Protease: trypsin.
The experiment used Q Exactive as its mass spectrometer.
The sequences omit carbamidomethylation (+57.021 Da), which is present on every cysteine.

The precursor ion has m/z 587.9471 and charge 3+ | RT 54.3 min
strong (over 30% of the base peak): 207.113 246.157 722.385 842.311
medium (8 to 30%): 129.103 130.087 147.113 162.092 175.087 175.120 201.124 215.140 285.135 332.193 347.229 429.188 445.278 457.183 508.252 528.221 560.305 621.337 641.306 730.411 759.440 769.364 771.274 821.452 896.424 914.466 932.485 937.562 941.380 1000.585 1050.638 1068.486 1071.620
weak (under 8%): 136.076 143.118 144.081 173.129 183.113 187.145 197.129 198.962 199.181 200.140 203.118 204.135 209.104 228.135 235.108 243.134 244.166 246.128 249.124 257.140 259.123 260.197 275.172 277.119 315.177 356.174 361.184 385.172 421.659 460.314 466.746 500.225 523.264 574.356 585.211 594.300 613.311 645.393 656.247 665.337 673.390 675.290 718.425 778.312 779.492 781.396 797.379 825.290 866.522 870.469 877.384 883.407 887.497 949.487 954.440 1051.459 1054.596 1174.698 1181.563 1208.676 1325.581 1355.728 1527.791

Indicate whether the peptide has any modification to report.
Yep: oxidation on M2.

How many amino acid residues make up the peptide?
A total of 16 residues.

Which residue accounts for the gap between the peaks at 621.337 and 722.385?
Between the peaks lies a gap of 101.048, matching threonine (T), for which the residue mass is 101.048.

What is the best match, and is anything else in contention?
NM[+15.9949]HADADAVVTLFDAR
Confidence: 99%
Not ruled out: n/a

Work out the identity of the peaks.
722.385 [y6] | 842.311 [b8] | 246.157 [y2] | 821.452 [y7] | 508.252 [y4] | 621.337 [y5] | 941.380 [b9] | 771.274 [b7] | 175.120 [y1] | 877.384 [b9-CH4SO] | 778.312 [b8-CH4SO] | 825.290 [b8-NH3] | 361.184 [y3] | 421.659 [b8(2+)] | 656.247 [b6] | 585.211 [b5]
Likely also present: SFGDFHALQNANISIK, charge 3, m/z 587.97; its peaks: 147.113 [y1] | 235.108 [b2] | 260.197 [y2] | 347.229 [y3] | 460.314 [y4] | 574.356 [y5] | 645.393 [y6] | 759.440 [y7] | 887.497 [y8] | 1000.585 [y9] | 1071.620 [y10] | 1208.676 [y11] | 1527.791 [y14]